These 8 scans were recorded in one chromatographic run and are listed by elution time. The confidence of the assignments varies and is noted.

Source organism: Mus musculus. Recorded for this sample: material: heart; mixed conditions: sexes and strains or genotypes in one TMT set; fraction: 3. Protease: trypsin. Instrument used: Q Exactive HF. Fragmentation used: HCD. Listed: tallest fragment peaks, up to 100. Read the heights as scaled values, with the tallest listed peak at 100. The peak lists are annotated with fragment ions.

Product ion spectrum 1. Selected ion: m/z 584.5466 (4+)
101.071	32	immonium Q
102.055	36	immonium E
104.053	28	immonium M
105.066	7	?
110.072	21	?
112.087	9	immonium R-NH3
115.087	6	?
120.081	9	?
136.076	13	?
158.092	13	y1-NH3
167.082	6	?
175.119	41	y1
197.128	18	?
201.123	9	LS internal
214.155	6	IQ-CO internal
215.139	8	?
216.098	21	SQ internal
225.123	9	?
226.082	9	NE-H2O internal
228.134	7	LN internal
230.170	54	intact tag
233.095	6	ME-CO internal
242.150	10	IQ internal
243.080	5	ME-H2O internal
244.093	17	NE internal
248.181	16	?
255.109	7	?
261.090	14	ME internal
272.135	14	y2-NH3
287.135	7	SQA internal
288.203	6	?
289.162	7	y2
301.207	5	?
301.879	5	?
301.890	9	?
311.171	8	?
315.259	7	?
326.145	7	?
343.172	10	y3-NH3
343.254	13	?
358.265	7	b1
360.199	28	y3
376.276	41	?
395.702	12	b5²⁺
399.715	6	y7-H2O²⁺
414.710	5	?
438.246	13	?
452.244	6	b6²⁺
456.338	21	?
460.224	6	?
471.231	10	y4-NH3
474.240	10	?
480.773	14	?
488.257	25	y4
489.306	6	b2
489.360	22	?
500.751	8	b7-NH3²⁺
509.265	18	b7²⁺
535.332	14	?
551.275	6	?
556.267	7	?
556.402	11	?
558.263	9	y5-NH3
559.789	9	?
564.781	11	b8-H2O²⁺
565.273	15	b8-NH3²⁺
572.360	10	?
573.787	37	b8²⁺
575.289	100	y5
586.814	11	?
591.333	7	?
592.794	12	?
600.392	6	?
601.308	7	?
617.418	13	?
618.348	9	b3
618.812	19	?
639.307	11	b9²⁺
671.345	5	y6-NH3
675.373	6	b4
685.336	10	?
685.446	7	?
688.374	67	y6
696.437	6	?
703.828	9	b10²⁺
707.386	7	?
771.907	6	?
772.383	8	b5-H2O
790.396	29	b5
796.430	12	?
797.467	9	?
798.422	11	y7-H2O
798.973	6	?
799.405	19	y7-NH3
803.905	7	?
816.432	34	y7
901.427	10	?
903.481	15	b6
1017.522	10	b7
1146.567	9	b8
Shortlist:
* [+229.1629]-KMEGDLNEMEIQLSQANR [favoured, 80%]
* K[+229.1629]MEGDLNEMEIQLSQANR [outside chance, 20%]
Same sequence; the site is what is uncertain.
Neutral mass: 2334.157 Da

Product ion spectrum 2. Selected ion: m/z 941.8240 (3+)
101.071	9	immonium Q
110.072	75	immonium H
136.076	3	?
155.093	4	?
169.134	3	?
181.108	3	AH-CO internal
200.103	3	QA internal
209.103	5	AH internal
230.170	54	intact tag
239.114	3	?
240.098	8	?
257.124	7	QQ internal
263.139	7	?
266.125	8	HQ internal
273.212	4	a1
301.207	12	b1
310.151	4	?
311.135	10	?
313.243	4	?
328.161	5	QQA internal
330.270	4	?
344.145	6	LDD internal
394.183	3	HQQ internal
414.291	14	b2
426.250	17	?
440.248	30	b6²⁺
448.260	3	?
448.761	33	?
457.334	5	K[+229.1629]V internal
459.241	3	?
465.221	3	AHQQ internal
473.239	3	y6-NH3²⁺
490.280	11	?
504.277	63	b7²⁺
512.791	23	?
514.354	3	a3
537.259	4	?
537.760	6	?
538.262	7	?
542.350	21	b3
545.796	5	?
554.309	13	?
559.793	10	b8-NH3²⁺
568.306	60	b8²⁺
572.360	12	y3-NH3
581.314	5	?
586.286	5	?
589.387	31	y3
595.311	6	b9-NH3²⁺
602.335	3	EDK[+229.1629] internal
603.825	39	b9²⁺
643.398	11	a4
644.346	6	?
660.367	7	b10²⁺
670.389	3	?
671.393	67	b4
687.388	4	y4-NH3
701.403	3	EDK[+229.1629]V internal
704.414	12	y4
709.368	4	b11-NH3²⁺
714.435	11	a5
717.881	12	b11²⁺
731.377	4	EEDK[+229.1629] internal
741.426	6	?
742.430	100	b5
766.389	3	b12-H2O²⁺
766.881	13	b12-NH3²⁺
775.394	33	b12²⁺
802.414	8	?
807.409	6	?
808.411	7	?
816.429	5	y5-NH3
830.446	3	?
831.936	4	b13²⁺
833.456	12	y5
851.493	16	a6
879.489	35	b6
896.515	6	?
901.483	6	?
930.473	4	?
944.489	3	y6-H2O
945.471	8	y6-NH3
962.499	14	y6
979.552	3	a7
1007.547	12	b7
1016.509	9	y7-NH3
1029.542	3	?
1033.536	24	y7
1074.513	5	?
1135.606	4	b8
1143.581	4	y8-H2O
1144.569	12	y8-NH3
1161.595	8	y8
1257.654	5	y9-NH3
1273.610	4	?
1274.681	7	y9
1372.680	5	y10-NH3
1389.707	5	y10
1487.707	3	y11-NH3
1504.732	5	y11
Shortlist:
* [+229.1629]-ALQEAHQQALDDLQAEEDK[+229.1629]VN [secure, 99%]
PTMs: a TMT 6/10/11-plex tag on the N-terminus and a TMT 6/10/11-plex tag on K19 | Monoisotopic mass: 2822.4452 Da | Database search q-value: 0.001 | Neutral mass: 2822.450 Da

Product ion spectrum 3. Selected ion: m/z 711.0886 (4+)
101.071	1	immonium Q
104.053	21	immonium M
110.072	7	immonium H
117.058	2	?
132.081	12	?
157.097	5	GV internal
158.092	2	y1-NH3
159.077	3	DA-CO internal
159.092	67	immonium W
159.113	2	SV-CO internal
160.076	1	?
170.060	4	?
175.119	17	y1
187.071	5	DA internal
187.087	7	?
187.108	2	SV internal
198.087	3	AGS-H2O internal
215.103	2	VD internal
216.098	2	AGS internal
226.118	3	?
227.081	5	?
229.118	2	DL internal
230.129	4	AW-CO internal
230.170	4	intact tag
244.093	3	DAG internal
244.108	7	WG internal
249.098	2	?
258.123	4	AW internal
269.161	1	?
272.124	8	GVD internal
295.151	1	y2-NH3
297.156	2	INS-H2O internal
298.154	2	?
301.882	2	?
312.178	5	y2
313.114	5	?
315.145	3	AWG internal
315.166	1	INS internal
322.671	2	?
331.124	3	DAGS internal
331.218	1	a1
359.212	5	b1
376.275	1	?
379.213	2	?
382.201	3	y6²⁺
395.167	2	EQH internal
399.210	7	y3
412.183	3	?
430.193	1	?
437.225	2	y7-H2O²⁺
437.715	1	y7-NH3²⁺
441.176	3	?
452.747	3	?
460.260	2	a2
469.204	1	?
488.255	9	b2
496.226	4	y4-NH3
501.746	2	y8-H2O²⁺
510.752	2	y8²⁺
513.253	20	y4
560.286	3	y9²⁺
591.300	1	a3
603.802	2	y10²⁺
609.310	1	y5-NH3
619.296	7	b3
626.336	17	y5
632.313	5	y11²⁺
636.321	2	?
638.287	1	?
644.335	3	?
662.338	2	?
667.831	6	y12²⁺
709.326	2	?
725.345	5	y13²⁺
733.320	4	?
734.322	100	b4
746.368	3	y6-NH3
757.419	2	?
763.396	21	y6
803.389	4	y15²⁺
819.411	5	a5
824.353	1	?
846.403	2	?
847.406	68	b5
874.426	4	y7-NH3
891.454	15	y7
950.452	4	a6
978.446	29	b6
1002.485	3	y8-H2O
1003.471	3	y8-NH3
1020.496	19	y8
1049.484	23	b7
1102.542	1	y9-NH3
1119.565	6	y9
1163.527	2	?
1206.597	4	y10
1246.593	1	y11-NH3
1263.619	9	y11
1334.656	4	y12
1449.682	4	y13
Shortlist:
* [+229.1629]-EEMDLMAWGVDAGSVEQHINSHR at M+1 [secure, 99%]
PTMs: a TMT 6/10/11-plex tag on the N-terminus | Monoisotopic mass: 2839.3221 Da | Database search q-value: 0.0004 | Taxon: Mus musculus | Neutral mass: 2840.325 Da (M+1 peak)

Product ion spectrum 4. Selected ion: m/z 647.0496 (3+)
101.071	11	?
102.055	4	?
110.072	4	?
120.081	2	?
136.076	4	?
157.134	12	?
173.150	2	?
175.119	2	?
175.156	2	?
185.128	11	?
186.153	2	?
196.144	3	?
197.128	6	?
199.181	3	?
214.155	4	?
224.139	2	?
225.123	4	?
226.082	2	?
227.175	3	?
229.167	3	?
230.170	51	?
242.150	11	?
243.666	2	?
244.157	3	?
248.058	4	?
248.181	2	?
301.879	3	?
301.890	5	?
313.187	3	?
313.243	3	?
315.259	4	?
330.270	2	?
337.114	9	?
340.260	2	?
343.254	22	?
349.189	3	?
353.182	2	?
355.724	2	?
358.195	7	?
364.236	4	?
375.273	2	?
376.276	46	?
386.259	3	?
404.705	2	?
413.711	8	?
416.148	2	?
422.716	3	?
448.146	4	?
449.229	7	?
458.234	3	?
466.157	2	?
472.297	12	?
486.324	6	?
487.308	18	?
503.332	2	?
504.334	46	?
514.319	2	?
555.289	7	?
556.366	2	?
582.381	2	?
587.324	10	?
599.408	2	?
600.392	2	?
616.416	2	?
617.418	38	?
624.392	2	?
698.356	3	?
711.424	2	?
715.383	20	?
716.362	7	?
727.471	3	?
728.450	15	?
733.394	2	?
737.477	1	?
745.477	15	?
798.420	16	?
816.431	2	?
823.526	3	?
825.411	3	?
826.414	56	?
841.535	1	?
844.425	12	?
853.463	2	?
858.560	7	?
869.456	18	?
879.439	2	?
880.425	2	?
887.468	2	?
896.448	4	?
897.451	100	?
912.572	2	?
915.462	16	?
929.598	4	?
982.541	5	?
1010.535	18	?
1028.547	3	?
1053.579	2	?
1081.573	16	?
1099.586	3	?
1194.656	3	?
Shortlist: not identified
Neutral mass: 1938.127 Da

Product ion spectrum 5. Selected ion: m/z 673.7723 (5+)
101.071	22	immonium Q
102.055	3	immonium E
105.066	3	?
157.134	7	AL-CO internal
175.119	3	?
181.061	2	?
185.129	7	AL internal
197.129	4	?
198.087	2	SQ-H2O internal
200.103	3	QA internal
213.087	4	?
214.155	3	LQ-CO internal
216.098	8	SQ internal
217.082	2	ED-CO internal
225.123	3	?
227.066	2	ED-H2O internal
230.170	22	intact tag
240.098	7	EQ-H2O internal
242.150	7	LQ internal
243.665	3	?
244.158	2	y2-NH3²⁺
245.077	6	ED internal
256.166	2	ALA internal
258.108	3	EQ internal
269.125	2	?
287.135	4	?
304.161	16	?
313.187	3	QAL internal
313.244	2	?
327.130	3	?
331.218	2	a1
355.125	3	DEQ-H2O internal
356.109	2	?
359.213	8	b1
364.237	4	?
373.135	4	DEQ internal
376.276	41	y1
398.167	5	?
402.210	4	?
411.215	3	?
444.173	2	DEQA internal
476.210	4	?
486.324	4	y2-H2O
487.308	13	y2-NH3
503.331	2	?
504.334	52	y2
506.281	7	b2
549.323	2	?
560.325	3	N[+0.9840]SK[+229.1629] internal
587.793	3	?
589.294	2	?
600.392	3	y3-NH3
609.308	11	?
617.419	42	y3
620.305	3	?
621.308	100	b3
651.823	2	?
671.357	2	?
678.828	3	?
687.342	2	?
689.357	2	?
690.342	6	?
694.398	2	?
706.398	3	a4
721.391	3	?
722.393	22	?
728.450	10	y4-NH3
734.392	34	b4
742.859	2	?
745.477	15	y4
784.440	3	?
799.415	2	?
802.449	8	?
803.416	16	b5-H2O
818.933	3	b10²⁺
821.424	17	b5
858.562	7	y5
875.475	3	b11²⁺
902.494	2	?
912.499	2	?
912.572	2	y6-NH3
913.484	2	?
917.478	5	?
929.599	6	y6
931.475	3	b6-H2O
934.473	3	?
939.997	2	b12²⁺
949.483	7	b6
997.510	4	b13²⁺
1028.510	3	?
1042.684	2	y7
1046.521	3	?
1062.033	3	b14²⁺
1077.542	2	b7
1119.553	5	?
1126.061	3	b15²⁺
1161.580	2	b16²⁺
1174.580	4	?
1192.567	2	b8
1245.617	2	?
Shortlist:
* [+229.1629]-EFDISQQN[+0.9840]SK[+229.1629]IEDEQALALQLQK[+229.1629] at M+1 [probable, 90%]
PTMs: a TMT 6/10/11-plex tag on the N-terminus, deamidation on N8, a TMT 6/10/11-plex tag on K10 and a TMT 6/10/11-plex tag on K23 | Monoisotopic mass: 3362.8178 Da | Taxon: Mus musculus | Neutral mass: 3363.825 Da (M+1 peak)

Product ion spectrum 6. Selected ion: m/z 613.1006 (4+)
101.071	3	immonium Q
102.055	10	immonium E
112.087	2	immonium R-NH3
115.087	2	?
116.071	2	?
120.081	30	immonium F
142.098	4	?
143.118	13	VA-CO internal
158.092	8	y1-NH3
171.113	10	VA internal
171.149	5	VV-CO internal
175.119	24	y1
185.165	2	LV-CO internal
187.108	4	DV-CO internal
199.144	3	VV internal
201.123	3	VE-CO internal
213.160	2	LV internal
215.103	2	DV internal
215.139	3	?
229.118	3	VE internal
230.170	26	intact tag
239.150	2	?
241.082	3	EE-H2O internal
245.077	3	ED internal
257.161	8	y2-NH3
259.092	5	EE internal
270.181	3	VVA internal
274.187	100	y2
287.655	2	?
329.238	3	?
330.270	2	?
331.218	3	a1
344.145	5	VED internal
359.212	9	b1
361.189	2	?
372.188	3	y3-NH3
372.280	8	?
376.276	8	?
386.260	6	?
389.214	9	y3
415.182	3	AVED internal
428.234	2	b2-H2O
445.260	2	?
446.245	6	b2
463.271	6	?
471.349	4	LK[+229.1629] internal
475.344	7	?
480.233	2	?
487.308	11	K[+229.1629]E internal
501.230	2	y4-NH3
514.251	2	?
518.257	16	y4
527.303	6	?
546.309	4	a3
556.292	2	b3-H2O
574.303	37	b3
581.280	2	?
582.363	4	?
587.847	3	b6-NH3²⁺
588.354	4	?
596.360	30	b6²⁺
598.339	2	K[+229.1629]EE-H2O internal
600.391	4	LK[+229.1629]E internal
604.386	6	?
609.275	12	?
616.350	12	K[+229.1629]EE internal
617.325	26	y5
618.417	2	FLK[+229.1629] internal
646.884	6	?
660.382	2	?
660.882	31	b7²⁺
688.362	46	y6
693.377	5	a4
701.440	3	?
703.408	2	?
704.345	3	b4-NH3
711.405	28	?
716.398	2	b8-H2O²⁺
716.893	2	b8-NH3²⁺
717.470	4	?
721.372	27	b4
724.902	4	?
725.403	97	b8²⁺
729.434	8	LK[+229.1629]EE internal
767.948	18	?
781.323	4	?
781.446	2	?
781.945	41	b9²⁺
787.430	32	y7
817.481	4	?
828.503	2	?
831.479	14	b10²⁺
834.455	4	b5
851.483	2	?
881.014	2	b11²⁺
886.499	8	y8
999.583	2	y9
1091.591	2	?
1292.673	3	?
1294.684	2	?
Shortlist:
* [+229.1629]-ESQFLK[+229.1629]EELVVAVEDVR at M+1 [secure, 99%]
PTMs: a TMT 6/10/11-plex tag on the N-terminus and a TMT 6/10/11-plex tag on K6 | Monoisotopic mass: 2447.3677 Da | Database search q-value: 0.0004 | Taxon: Mus musculus | Neutral mass: 2448.373 Da (M+1 peak)

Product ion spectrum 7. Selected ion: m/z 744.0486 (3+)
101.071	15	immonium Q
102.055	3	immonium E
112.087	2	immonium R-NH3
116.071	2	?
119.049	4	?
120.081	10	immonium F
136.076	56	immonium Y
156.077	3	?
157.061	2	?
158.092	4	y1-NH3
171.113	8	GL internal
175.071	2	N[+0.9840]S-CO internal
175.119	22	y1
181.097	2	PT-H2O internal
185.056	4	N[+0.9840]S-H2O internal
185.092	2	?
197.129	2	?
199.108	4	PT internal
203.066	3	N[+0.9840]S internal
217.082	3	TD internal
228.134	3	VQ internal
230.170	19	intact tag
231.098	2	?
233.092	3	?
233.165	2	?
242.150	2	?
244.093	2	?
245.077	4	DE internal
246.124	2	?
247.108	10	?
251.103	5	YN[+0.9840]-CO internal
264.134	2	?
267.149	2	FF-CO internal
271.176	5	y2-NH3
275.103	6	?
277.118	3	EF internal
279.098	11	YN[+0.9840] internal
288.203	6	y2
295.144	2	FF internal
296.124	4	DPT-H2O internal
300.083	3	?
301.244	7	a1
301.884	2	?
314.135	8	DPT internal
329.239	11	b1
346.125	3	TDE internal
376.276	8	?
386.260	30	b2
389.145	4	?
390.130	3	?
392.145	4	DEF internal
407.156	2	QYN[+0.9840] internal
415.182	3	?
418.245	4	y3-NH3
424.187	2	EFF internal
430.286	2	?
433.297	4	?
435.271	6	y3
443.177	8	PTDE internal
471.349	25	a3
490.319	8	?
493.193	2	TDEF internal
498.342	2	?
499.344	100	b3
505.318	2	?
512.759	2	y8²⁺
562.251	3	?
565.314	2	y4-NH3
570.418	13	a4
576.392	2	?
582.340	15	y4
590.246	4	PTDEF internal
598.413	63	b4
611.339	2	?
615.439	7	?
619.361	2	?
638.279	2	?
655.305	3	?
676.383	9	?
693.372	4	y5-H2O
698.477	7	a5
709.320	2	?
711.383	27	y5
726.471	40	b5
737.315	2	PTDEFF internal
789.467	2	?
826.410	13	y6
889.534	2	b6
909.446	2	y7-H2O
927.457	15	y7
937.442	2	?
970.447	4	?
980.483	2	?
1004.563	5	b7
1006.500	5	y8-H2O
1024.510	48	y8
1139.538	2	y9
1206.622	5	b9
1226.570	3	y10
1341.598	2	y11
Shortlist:
* [+229.1629]-VGLVQYN[+0.9840]SDPTDEFFLR [secure, 99%]
PTMs: a TMT 6/10/11-plex tag on the N-terminus and deamidation on N7 | Monoisotopic mass: 2229.1157 Da | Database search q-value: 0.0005 | Taxon: Mus musculus | Neutral mass: 2229.124 Da

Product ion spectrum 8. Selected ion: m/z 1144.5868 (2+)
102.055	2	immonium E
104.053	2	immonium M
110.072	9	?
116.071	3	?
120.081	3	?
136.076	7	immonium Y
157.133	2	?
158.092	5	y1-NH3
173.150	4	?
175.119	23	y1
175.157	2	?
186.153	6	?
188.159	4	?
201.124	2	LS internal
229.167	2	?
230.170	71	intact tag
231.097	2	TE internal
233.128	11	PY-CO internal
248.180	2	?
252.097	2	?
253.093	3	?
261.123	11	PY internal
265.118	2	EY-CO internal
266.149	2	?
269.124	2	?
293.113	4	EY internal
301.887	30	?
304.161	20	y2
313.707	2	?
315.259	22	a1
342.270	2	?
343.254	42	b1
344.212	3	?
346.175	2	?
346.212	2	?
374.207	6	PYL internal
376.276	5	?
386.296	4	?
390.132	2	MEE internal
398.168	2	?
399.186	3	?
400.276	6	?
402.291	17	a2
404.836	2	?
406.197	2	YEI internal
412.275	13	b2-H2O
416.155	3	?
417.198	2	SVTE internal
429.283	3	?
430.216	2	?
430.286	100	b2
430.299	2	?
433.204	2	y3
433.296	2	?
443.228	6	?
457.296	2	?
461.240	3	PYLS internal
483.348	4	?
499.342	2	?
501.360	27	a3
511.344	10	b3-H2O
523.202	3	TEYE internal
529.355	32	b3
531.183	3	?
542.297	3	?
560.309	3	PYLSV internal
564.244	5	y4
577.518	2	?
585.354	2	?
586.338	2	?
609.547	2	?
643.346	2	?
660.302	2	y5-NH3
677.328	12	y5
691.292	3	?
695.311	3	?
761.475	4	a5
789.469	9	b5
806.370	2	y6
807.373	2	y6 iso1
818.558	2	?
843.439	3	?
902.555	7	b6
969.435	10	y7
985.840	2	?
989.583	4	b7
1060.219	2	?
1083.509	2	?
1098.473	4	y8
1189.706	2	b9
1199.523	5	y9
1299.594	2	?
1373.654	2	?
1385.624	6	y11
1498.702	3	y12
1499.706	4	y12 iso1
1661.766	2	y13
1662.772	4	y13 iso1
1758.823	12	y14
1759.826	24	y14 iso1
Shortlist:
* [+229.1629]-LSVPYLSVTEYEIMEER at M+1 [probable, 90%]
PTMs: a TMT 6/10/11-plex tag on the N-terminus | Monoisotopic mass: 2286.1656 Da | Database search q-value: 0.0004 | Neutral mass: 2287.159 Da (M+1 peak)